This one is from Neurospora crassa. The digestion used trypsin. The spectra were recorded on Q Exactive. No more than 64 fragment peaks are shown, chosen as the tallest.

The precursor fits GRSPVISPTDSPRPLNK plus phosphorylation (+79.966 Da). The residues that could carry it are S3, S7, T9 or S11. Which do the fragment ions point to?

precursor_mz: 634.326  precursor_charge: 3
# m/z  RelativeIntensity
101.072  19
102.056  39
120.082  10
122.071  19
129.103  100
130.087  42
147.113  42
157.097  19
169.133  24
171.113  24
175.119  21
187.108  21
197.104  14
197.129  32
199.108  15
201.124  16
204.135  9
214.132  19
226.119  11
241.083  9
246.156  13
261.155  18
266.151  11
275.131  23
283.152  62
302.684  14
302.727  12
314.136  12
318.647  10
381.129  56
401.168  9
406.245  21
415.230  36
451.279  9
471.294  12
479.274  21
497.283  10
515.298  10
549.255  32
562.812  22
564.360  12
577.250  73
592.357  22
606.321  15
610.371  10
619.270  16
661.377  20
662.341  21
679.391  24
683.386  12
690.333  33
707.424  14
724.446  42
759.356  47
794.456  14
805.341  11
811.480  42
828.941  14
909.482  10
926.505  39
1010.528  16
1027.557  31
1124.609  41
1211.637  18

Localization to S3 is in line with b3+ at 381.129, b5+ at 577.250 and b6+ at 690.333; localization to S7 is not. S3, not T9, is consistent with b3+ at 381.129, b5+ at 577.250 and y10+ at 1124.609. There is a fit between b3+ at 381.129, b5+ at 577.250 and y7+ at 811.480 and S3, and none between b3+ at 381.129, b5+ at 577.250 and y7+ at 811.480 and S11. The site is S3, that is, GRS(+79.97)PVISPTDSPRPLNK.

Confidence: 0.99
Assigned peaks:
y1+	147.113
y2+	261.155
y4+	471.294
y6+	724.446
y7+	811.480
y7++	406.245
y8+	926.505
y9+	1027.557
y10+	1124.609
y10++	562.812
y11+	1211.637
y11++	606.321
b2+	214.132
b3+	381.129
b5+	577.250
b6+	690.333
y1-H2O+	129.103
y1-NH3+	130.087
y5-NH3+	610.371
y6-NH3+	707.424
y7-NH3+	794.456
y8-NH3+	909.482
y9-NH3+	1010.528
b2-NH3+	197.104
b3-H3PO4+	283.152
b5-H3PO4+	479.274
b6-H3PO4+	592.357
b7-H3PO4+	679.391
b7-H2O+	759.356
b16-H3PO4++	828.941
a5+	549.255
a6+	662.341
int. PV-CO	169.133
int. PT-CO	171.113
int. PV	197.129
int. PT	199.108
int. IS	201.124
int. PTD	314.136
int. SPTD	401.168